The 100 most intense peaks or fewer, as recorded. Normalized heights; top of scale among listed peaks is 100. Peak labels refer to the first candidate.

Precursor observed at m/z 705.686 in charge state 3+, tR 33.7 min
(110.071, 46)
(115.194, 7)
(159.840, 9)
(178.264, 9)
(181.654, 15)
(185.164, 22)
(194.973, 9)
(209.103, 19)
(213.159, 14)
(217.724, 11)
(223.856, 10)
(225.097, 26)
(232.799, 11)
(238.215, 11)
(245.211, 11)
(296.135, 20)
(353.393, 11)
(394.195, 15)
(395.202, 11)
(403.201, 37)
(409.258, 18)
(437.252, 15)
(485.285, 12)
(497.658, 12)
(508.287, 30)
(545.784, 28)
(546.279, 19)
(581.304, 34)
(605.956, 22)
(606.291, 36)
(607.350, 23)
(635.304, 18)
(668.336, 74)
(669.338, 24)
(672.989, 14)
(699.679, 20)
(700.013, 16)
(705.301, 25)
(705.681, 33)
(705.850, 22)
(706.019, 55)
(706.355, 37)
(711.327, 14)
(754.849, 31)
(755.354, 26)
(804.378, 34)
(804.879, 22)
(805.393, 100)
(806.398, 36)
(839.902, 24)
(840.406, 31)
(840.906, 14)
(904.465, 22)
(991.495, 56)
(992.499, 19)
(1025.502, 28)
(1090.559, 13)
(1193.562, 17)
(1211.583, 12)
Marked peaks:
- y5, 581.304
- y6, 668.336
- y7, 805.393
- y7²⁺, 403.201
- y8, 904.465
- y9, 991.495
- y10, 1090.559
- y10²⁺, 545.784
- y13²⁺, 711.327
- y14²⁺, 754.849
- y15²⁺, 804.378
- y16²⁺, 839.902
- y17³⁺, 605.956
- b2, 213.159
- b4, 437.252
- b5, 508.287
- b6, 607.350
- b10, 1025.502
- b12, 1211.583
- b12²⁺, 606.291
- y7-H2O²⁺, 394.195
- b12-H2O, 1193.562
- a2, 185.164
- a4, 409.258
- precursor-H2O³⁺, 699.679
- precursor³⁺, 705.681
- int(HA), 209.103
- int(SH), 225.097
- int(SHA), 296.135
- int(SHAV), 395.202
- Imm-H, 110.071
- y6 13C, 669.338
- precursor-H2O³⁺ 13C, 700.013
- precursor³⁺ 13C, 706.019
- precursor³⁺ 13C2, 706.355
- y14²⁺ 13C, 755.354
- y15²⁺ 13C, 804.879
- y7 13C, 806.398
- y16²⁺ 13C, 840.406
- y16²⁺ 13C2, 840.906
- y9 13C, 992.499
Candidate: VLSHAVSESDVSVHSTFASR [high, 99%]
Formula: C90H143N27O32
Explained intensity: 83%
Precursor neutral mass: 2114.036 Da

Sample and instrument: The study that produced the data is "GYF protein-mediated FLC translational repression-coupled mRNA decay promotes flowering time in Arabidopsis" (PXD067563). Species sampled: Arabidopsis thaliana. Experimental condition: material: seedlings; time: 1 week old; genotype: wild type; treatment: GFP-Trap pull-down; extract: GFP-Trap immunoprecipitate, on-bead digest. Peptides were produced with trypsin as the protease. Spectra were recorded on Orbitrap Eclipse using HCD fragmentation.